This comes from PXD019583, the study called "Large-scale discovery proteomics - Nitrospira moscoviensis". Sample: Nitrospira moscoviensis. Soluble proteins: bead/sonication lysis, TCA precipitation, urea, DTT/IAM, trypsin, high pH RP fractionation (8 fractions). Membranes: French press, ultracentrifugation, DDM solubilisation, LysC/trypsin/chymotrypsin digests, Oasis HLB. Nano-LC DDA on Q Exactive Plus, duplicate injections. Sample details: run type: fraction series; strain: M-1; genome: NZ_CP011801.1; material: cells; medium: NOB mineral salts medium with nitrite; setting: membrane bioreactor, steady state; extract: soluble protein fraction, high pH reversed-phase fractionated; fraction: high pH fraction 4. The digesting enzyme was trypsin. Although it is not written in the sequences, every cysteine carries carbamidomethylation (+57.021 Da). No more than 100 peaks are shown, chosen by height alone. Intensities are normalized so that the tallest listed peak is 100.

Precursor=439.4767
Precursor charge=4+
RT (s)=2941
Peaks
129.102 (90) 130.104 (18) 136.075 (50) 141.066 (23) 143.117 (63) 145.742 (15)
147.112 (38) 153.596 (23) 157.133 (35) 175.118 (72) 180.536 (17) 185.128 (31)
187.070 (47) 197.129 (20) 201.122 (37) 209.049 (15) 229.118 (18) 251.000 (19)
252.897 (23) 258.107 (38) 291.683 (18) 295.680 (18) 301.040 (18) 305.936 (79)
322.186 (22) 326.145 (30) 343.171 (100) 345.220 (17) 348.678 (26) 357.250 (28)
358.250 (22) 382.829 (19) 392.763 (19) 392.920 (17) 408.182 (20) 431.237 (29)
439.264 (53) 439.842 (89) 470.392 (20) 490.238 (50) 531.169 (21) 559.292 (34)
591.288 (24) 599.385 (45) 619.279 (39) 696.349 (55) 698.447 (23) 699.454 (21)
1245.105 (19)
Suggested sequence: RADFELDLVHQANAR (99%)
Modified residues: none | Chemical formula: C75H119N25O24 | Precursor error: -4.7 ppm | Explained intensity: 28% | Backbone bonds with an ion: 7 of 14 | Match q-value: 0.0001 | Protein: gamma-glutamyl-gamma-aminobutyrate hydrolase (NITMOv2_0185, A0A0K2G6R9) | Observed mass: 1753.878 Da | Order taken from the database: R1-D3, L6-V9, A12-A14
Peak assignments:
- y1, 175.118
- b3-NH3, 326.145
- b3, 343.171
- y6++, 348.678
- y4, 431.237
- b4, 490.238
- y5, 559.292
- a5, 591.288
- b5, 619.279
- y6, 696.349